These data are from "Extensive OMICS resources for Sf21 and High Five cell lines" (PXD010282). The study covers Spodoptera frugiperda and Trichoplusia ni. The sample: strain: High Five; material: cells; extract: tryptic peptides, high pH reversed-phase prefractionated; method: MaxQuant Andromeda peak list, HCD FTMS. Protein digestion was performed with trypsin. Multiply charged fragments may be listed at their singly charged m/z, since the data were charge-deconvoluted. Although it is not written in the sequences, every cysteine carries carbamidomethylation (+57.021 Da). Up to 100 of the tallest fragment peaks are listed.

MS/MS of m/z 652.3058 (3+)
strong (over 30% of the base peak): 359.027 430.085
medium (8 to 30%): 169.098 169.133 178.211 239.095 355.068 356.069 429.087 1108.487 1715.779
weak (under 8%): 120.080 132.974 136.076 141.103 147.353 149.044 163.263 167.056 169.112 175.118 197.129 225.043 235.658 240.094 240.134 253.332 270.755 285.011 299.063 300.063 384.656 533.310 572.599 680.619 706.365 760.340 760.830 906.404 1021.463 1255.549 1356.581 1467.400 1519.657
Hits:
1. APAPVYTFSDDEEETKR | 99%
Formula: C85H127N21O32
Calculated mass: 1953.8956 Da
Bond coverage: 10 of 16
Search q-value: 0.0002
Neutral mass: 1953.896 Da
Marked peaks:
120.08 → Imm-F
136.08 → Imm-Y
141.10 → a2
169.10 → b2
175.12 → y1
240.13 → b3
533.31 → y4
572.60 → y14+++
760.34 → y12++
906.40 → y7
1021.46 → y8
1108.49 → y9
1255.55 → y10
1356.58 → y11
1519.66 → y12
1715.78 → y14